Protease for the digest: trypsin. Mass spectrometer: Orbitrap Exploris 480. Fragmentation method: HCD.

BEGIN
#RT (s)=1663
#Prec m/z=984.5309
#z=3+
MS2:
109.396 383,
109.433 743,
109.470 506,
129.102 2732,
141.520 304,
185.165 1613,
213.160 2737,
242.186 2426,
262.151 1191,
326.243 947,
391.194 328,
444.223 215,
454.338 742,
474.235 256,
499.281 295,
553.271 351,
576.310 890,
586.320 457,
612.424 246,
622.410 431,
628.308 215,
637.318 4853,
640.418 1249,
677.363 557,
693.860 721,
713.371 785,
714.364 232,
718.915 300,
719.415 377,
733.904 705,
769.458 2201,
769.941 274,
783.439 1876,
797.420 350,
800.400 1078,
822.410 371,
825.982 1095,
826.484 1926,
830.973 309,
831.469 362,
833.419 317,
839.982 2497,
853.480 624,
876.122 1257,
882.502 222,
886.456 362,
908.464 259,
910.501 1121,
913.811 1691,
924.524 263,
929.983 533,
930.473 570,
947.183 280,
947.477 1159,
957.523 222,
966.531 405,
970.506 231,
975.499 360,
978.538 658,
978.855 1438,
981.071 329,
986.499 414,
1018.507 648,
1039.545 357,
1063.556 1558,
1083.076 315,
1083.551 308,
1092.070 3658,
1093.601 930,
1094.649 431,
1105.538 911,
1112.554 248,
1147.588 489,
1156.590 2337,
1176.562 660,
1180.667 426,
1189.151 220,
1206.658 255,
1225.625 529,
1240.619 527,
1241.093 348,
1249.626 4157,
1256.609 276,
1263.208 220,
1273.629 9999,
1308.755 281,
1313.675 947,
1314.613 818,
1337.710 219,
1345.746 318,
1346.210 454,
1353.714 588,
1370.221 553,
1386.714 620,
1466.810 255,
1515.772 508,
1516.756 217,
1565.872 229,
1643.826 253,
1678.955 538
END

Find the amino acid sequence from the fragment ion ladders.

The precursor sits at m/z 984.5309 with charge 3+, so the neutral mass is 2950.571 Da.

Starting from water plus a proton (19.018), the y series reads from the C-terminus:
y2 262.151: +243.133 = maybe D + K, or R + S; order not shown
y3 391.194: +129.043 = E
y5 576.310: +185.116 = maybe G + K; order not shown
y6 713.371: +137.061 = H
y7 800.400: +87.029 = S
y8 947.477: +147.077 = F
y9 1018.507: +71.030 = A
y10 1105.538: +87.031 = S
y11 1176.562: +71.024 = A
y12 1273.629: +97.067 = P
y13 1386.714: +113.085 = L/I
y14 1515.772: +129.058 = E
y15 1643.826: +128.054 = Q
Intact peptide (MH+) less the final y ion: 1307.75 = a gap of unknown composition

Reading the b ions from the N-terminus, with a proton (1.007) as the start:
b2 213.160: +212.153 = maybe L/I + V; order not shown
b3 326.243: +113.083 = L/I
b4 454.338: +128.095 = K
b5 640.418: +186.080 = W
b6 769.458: +129.040 = E
b7 826.484: +57.026 = G
b? 1180.667: +354.183 = a gap of unknown composition
b? 1308.755: +128.088 = K
b? 1565.872: +257.117 = maybe A + W, or E + Q; order not shown
b? 1678.955: +113.083 = L/I

Putting the steps together: {212.153}LKWEG{354.183}KQELPASAFSH{185.116}E{243.133}. This is not a full sequence. I and L are not distinguished.

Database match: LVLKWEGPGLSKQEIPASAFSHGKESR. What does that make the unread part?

LV weighs 212.152, for the gap of 212.153.
PGLS weighs 354.190, for the gap of 354.183.
GK weighs 185.116, for the gap of 185.116.
SR weighs 243.133, for the gap of 243.133.
Total: 2950.566 Da calculated, 2950.571 Da from the precursor.

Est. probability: 99%
Explained peaks: 1273.629 is y12+, 637.318 is y12++, 1249.626 is y23++, 1092.070 is y21++, 213.160 is b2+, 839.982 is b15++, 242.186 is internal LK, 1156.590 is y22++, 769.458 is b6+, 826.484 is b7+, 783.439 is b14++, 913.811 is y25+++, 185.165 is a2+, 1063.556 is y20++, 978.855 is p-NH3+++, 876.122 is y24+++, 640.418 is b5+, 262.151 is y2+, 947.477 is y8+, 800.400 is y7+, 326.243 is b3+, 1313.675 is y24++, 1105.538 is y10+, 576.310 is y5+, 713.371 is y6+, 454.338 is b4+, 693.860 is y13++, 1176.562 is y11+, 978.538 is p-H2O+++, 1018.507 is y9+, 1386.714 is y13+, 1370.221 is y25++, 1678.955 is b15+, 929.983 is y17++, 1240.619 is y23-H2O++, 1515.772 is y14+, 1147.588 is y22-H2O++, 622.410 is b5-H2O+, 1180.667 is b11+, 719.415 is b13++ iso1, 822.410 is y15++, 831.469 is b15-NH3++, 886.456 is y16++, 553.271 is y10++, 391.194 is y3+, 830.973 is b15-H2O++, 1083.551 is y21-NH3++, 718.915 is b13++, 1308.755 is b12+, 1256.609 is y12-NH3+, 474.235 is y8++, 1643.826 is y15+, 612.424 is a5+, 1565.872 is b14+, 628.308 is y12-H2O++, 444.223 is internal KWE